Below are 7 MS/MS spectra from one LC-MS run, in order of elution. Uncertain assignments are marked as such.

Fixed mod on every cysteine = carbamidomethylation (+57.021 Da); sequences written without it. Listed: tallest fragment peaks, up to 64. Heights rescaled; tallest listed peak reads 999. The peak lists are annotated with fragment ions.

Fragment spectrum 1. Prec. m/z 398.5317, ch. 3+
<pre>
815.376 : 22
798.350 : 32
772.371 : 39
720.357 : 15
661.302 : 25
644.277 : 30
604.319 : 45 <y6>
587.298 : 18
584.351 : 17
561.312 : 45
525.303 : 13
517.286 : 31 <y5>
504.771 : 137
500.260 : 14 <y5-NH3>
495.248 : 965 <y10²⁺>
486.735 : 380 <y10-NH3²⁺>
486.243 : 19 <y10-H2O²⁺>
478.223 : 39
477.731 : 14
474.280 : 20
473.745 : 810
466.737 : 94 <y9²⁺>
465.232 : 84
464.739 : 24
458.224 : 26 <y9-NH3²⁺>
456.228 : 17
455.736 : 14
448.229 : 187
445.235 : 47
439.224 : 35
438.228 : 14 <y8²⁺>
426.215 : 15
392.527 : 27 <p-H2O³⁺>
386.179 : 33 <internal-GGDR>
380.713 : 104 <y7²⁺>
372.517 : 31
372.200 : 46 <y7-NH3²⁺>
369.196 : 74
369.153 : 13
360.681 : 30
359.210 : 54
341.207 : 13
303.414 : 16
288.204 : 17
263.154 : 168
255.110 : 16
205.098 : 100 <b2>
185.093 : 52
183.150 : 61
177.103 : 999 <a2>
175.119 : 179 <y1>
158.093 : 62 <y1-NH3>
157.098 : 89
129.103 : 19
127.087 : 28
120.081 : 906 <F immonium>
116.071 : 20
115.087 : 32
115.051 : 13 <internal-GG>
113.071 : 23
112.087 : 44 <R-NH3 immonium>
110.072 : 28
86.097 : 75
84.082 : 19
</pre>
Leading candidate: GFGGDRSGGGK(carb)R (moderate)

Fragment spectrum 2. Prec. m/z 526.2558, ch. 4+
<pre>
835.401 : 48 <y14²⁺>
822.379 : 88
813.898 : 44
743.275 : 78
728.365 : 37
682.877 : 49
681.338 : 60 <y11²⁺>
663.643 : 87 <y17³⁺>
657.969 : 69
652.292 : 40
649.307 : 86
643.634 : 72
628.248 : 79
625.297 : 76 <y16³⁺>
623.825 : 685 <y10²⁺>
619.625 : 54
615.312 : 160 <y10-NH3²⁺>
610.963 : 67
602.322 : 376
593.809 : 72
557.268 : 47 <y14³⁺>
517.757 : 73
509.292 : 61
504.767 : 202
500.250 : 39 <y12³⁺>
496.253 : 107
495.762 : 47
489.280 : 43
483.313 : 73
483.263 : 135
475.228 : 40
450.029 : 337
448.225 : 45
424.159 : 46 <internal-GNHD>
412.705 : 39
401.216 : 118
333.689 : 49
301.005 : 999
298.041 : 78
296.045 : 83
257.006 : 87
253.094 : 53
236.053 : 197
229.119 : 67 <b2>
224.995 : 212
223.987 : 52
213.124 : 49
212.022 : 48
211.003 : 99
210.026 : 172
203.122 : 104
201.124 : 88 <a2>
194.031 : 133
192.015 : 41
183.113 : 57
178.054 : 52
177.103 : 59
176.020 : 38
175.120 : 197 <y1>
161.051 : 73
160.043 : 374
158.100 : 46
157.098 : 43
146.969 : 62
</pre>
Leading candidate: IDGFGNHDPGK(carb)GRYNQQR (very low)

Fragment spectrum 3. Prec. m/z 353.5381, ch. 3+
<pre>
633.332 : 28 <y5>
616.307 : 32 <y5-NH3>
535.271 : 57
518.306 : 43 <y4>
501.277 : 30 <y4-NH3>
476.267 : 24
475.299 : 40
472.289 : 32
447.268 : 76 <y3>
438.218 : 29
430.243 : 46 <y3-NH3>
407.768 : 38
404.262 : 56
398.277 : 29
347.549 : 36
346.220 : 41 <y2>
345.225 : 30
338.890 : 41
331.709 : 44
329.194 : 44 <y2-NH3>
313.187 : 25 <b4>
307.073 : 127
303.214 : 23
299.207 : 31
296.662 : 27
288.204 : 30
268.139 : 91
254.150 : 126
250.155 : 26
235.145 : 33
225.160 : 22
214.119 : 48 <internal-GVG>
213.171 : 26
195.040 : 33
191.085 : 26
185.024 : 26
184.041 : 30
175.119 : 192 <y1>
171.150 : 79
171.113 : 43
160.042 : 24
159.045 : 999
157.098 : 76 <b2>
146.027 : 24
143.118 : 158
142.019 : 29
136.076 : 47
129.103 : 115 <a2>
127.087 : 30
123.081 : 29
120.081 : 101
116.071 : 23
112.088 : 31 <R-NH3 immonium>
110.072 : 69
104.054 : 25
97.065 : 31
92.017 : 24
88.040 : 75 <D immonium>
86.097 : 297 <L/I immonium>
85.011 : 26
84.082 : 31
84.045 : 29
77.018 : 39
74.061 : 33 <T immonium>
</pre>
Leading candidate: VGVGLDATK(carb)R (high)
PTMs: carbamylation on K9 | Elemental formula: C44H79N15O15 | Error: +4.2 ppm | Bonds covered: 7 of 9 | Stretches of unproven order: V1-G2, V3-G4

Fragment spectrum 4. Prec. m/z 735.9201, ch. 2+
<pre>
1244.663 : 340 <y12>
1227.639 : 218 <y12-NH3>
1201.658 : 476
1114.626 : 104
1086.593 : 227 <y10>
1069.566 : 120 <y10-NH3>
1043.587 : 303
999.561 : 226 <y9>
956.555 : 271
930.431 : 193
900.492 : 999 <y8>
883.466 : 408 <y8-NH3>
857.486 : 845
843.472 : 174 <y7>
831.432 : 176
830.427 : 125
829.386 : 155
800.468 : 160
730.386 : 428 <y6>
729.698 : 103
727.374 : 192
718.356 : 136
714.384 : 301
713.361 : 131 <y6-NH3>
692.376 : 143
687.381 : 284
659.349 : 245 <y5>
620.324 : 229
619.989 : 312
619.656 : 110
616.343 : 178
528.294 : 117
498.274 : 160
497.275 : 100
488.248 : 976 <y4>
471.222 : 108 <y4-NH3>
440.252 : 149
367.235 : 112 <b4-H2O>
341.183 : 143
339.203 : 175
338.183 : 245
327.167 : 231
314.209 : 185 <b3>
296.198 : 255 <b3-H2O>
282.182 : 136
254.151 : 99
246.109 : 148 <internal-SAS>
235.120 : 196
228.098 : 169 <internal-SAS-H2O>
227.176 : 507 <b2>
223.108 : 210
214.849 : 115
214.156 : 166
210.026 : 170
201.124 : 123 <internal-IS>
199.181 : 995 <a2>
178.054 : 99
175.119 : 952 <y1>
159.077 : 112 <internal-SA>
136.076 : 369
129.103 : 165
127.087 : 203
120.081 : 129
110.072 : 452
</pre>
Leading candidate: LISASVGLAK(carb)PTDR (high)
PTMs: carbamylation on K10 | Elemental formula: C63H111N19O21 | Error: +3.7 ppm | Bonds covered: 10 of 13 | Stretches of unproven order: P11-D13

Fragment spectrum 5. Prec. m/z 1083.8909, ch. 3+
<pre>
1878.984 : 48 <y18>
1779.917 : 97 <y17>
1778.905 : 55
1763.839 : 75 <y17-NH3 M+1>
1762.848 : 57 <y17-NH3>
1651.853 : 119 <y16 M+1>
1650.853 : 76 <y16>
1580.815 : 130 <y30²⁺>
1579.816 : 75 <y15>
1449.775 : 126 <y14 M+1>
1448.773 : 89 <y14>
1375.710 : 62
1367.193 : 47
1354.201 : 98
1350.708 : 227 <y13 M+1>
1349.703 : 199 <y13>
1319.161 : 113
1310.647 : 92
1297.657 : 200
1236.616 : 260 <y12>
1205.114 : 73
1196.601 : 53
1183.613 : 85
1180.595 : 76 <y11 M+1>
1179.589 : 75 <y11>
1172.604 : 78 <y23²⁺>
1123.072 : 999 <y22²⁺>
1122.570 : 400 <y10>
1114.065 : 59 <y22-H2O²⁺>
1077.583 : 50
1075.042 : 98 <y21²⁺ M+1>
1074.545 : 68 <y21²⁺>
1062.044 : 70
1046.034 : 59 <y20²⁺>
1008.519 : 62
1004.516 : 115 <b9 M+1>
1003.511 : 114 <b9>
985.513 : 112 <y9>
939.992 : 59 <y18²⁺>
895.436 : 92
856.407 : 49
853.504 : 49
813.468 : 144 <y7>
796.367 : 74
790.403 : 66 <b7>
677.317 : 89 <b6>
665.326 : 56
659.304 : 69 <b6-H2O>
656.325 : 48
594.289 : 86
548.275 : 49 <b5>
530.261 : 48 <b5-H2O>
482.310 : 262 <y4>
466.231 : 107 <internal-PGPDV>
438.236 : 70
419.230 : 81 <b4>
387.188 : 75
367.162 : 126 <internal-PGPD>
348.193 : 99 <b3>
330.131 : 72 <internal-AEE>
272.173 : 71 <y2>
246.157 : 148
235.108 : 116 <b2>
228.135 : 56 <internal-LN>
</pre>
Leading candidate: SFIAEELNVPGPDVQ(deam)AMVLGGHGDTMVPLPR via the M+2 peak (high)
PTMs: deamidation on Q15 | Elemental formula: C143H227N37O45S2 | Bonds covered: 24 of 30 | Stretches of unproven order: P12-D13, G23-D24, T25-V27, P28-L29, P30-R31

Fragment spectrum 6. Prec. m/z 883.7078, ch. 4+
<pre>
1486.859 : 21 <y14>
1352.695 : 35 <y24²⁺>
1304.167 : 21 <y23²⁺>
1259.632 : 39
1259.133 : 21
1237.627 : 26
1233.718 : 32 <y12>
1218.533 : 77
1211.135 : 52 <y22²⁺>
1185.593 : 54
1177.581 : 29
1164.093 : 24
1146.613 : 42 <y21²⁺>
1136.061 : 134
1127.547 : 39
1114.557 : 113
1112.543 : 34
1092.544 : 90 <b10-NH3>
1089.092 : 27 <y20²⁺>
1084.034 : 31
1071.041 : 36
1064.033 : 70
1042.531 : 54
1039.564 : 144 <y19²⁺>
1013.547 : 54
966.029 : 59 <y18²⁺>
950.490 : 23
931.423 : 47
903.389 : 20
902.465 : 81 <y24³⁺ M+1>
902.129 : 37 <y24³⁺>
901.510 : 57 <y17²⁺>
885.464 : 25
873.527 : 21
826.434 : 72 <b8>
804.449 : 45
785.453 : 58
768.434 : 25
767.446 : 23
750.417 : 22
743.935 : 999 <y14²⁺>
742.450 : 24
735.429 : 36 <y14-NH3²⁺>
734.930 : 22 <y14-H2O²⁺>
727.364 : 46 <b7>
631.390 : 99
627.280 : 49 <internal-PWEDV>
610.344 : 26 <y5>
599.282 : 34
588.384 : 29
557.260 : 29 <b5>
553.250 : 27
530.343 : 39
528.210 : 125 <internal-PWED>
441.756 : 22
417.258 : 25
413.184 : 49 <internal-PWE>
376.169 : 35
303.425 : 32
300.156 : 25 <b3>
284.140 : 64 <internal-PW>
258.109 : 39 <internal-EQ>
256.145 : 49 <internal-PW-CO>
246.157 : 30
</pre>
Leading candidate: VAEQELGVPWEDVFESIDPRPLAAGTIAQVHR via the M+2 peak (high)
PTMs: none | Elemental formula: C158H245N43O49 | Bonds covered: 14 of 31 | Stretches of unproven order: V1-E3, Q4-E5, L6-G7, S16-D18, P19-R20, P21-I27, A28-R32

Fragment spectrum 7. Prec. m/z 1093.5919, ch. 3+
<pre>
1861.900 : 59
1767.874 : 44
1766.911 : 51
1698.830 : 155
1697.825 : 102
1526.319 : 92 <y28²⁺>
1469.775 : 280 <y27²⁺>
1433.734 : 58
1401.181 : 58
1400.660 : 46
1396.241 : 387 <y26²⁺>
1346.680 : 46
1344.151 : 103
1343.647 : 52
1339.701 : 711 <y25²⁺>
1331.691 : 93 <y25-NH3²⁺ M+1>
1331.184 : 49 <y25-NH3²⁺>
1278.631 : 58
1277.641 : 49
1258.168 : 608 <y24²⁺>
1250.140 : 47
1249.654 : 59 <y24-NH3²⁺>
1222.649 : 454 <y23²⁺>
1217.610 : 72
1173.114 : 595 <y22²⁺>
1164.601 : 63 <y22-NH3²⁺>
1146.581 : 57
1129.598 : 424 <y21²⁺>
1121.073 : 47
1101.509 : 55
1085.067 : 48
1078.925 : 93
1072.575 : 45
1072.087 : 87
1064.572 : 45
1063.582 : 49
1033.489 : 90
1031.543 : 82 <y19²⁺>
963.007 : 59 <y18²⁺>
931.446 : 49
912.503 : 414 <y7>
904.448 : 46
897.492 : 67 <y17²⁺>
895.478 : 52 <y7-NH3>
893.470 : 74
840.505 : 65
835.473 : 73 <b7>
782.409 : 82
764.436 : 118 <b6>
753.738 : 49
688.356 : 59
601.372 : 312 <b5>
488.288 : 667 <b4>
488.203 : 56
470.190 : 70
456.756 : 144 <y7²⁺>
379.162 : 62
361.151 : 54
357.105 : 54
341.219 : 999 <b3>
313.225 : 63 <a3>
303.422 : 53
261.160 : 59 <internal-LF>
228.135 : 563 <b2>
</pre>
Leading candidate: (carb)-AILFLYAVSPVHMGAGQAIGVIDNPIQRER (very low)

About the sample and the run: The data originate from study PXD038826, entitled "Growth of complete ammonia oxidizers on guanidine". The biological source of the sample is Candidatus Nitrospira inopinata. Proteolysis: trypsin. The mass spectrometer used was Q Exactive HF, with HCD as the fragmentation method.